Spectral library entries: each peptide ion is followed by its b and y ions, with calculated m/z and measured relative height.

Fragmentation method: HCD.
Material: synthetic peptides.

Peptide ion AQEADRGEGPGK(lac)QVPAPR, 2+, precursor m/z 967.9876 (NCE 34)
710.886:100 = y13++
1078.600:62 = y10
440.262:46 = y4
1264.664:38 = y12
857.375:35 = b8
1495.714:23 = b14
175.119:19 = y1
803.918:19 = y15++
671.311:18 = b6
272.172:16 = y2
200.103:15 = b2
1021.579:14 = y9
1268.587:12 = b12
1396.645:12 = b13
539.330:9 = y5
329.146:8 = b3
1663.803:8 = b16
748.360:7 = b14++

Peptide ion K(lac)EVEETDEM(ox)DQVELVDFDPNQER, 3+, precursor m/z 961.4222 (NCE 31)
643.316:100 = y5
1020.438:56 = y8
330.166:27 = b2
905.411:25 = y7
1119.506:23 = y9
758.343:21 = y6
429.234:18 = b3
175.119:18 = y1
687.320:15 = b5
1032.437:15 = b8
1232.591:13 = y10
761.317:12 = b12++
558.277:12 = b4
1361.633:11 = y11
304.162:8 = y2
322.162:7 = y5++
1179.472:6 = b9
788.367:6 = b6
647.753:5 = b10++
903.394:5 = b7
546.263:5 = y4
1650.669:4 = b13
1422.558:3 = b11
1460.702:3 = y12
432.220:2 = y3
711.782:2 = b11++
1521.626:2 = b12
1763.753:2 = b14
882.380:1 = b14++
825.838:1 = b13++
1227.516:1 = y20++
516.722:1 = b8++
990.436:1 = y16++
1294.499:1 = b10
1354.574:1 = b22++

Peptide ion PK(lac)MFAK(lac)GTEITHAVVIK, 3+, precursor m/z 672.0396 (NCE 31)
147.113:100 = y1
298.176:49 = b2
260.197:35 = y2
767.477:27 = y7
429.217:26 = b3
778.893:26 = b13++
847.438:22 = b6
647.322:18 = b5
877.961:18 = b15++
1167.673:17 = y11
828.427:17 = b14++
424.223:17 = b6++
880.561:17 = y8
359.265:12 = y3
743.374:11 = b12++
666.430:10 = y6
576.285:10 = b4
333.719:10 = y6++
584.340:10 = y11++
904.460:9 = b7
384.242:9 = y7++
458.334:8 = y4
440.784:8 = y8++
555.830:6 = y10++
1110.652:6 = y10
719.917:6 = y13++
452.733:5 = b7++
215.112:5 = b3++
529.371:5 = y5
1367.789:4 = y12
1009.604:4 = y9
674.844:4 = b11++
858.971:2 = y15++
1348.682:2 = b11
793.451:2 = y14++
1247.634:2 = b10
505.306:2 = y9++
1585.895:2 = y14
1134.550:1 = b9
684.398:1 = y12++
1005.507:1 = b8

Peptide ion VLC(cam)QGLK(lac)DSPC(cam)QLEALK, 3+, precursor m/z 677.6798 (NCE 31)
147.113:100 = y1
213.160:69 = b2
573.361:46 = y5
331.234:45 = y3
260.197:44 = y2
460.277:44 = y4
701.419:43 = y6
558.270:13 = b5
886.421:4 = b15++
665.810:3 = b11++
829.925:3 = y14++
1530.783:2 = y13
493.752:1 = b8++
501.249:1 = b4
1045.535:1 = y9

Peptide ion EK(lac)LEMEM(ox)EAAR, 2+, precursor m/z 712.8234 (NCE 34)
1095.481:100 = y9
982.397:96 = y8
330.166:84 = b2
853.354:81 = y7
722.314:43 = y6
175.119:37 = y1
593.271:27 = y5
317.193:26 = y3
443.250:25 = b3
446.236:23 = y4
246.156:17 = y2
832.376:7 = b6
572.293:7 = b4
427.181:4 = y7++

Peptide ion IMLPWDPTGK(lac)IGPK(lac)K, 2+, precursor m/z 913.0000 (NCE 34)
1069.625:100 = y9
245.132:47 = b2
501.303:45 = y4
1184.652:42 = y10
1467.784:30 = y12
734.396:25 = y12++
614.387:17 = y5
1370.731:14 = y11
444.282:13 = y3
871.525:10 = y7
535.316:9 = y9++
147.113:8 = y1
972.572:5 = y8
790.938:4 = y13++
814.503:4 = y6
358.216:4 = b3
1580.868:3 = y13
347.229:3 = y2
954.475:2 = b8
455.269:2 = b4
685.869:1 = y11++
592.830:1 = y10++

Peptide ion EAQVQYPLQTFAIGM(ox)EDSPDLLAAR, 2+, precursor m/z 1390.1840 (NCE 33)
842.473:100 = y8
329.146:79 = b3
543.361:68 = y5
1290.599:55 = y12
755.441:36 = y7
428.214:35 = b4
175.119:23 = y1
1474.721:22 = y14
957.500:21 = y9
317.193:21 = y3
1403.683:19 = y13
556.273:19 = b5
719.336:17 = b6
246.156:14 = y2
430.277:14 = y4
1722.837:13 = y16
1621.789:13 = y15
1086.543:13 = y10
1233.578:6 = y11
929.473:5 = b8
1057.531:5 = b9

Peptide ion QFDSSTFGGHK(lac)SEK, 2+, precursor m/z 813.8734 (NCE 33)
363.187:100 = y3
814.405:47 = y7
147.113:21 = y1
276.155:17 = y2
276.134:16 = b2
391.161:12 = b3
478.193:7 = b4
563.304:4 = y4

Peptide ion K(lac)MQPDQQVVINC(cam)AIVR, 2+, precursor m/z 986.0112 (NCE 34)
460.222:100 = b3
332.164:92 = b2
175.119:31 = y1
274.187:14 = y2
458.309:12 = y4
387.271:10 = y3
1027.488:6 = b8
672.302:5 = b5
800.361:4 = b6
928.419:4 = b7
1126.556:2 = b9
1239.640:2 = b10

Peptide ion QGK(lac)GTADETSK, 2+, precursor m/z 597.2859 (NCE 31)
808.368:100 = y8
147.113:73 = y1
650.299:65 = y6
751.347:63 = y7
579.262:42 = y5
234.145:34 = y2
504.746:32 = y9++
335.193:25 = y3
464.235:24 = y4
1008.484:22 = y9
430.193:17 = b8++
186.087:14 = b2
544.273:12 = b5
443.225:9 = b4
1065.506:5 = y10
480.717:2 = b9++

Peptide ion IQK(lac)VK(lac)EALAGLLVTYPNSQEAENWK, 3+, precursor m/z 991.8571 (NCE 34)
991.448:100 = y8
1202.544:32 = y10
941.530:17 = b7
1182.673:15 = b10
591.840:11 = b10++
242.150:9 = b2
471.269:7 = b7++
647.315:7 = y5
442.266:7 = b3
1054.614:7 = b8
527.811:7 = b8++
563.329:7 = b9++
147.113:6 = y1
1466.655:6 = y12
870.493:5 = b6
541.334:5 = b4
1295.757:5 = b11
1365.607:5 = y11
601.775:5 = y10++
576.278:4 = y4
776.357:4 = y6
333.192:4 = y2